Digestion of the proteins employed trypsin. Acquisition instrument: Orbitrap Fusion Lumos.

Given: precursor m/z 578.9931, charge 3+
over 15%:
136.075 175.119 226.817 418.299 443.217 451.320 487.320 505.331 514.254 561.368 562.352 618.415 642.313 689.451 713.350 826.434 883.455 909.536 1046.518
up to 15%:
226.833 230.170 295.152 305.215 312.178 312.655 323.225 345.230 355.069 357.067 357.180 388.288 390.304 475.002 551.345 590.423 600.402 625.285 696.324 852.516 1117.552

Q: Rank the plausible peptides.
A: {"[TMTpro]-LSIAYGIAQAMHR": 0.99}

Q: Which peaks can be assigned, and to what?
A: 136.075 is Y immonium, 175.119 is y1+, 295.152 is y2-NH3+, 305.215 is cleaved tag, 312.178 is y2+, 357.180 is y6++, 390.304 is a1+, 418.299 is b1+, 443.217 is y3+, 487.320 is b2-H2O+, 505.331 is b2+, 514.254 is y4+, 590.423 is a3+, 600.402 is b3-H2O+, 618.415 is b3+, 625.285 is y5-NH3+, 642.313 is y5+, 689.451 is b4+, 696.324 is y6-NH3+, 713.350 is y6+, 826.434 is y7+, 852.516 is b5+, 883.455 is y8+, 909.536 is b6+, 1046.518 is y9+, 1117.552 is y10+